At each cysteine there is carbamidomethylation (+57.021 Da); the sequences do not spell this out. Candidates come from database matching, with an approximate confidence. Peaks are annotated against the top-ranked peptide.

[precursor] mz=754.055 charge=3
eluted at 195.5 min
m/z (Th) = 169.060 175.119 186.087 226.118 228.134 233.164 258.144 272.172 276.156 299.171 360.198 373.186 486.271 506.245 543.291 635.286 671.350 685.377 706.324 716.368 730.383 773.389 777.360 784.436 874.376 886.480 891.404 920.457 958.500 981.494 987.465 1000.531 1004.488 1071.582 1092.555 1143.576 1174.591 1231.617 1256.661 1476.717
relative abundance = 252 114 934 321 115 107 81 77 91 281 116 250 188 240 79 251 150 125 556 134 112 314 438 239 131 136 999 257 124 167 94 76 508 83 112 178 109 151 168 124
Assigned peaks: 169.060 [b(2)-NH3], 186.087 [b(2)], 226.118 [internal PQ], 228.134 [internal LN], 258.144 [y(2)-H2O], 276.156 [y(2)], 299.171 [b(3)], 373.186 [internal PQF], 486.271 [internal LPQF], 506.245 [y(4)], 543.291 [internal PQFIG], 635.286 [y(5)], 671.350 [b(6)], 706.324 [y(6)], 777.360 [y(7)], 784.436 [b(7)], 874.376 [y(8)-NH3], 891.404 [y(8)], 981.494 [y(19)(2+)], 987.465 [y(9)-NH3], 1004.488 [y(9)], 1143.576 [b(12)], 1174.591 [y(11)], 1231.617 [y(12)], 1256.661 [b(13)], 1476.717 [y(15)]
Best hit: GQLPQFIGSTGGLLNAAETEEK - 99%
Mods: none; Molecular formula: C98H158N26O35; Explained intensity: 79%; Bonds covered: 14 of 21; Measured neutral mass: 2259.143 Da; Residues the ladder does not order: G1-Q2, P4-F6, G8-T10, T19-E20, E21-K22

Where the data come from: Digested with trypsin. How were the spectra acquired? On Q Exactive, using HCD.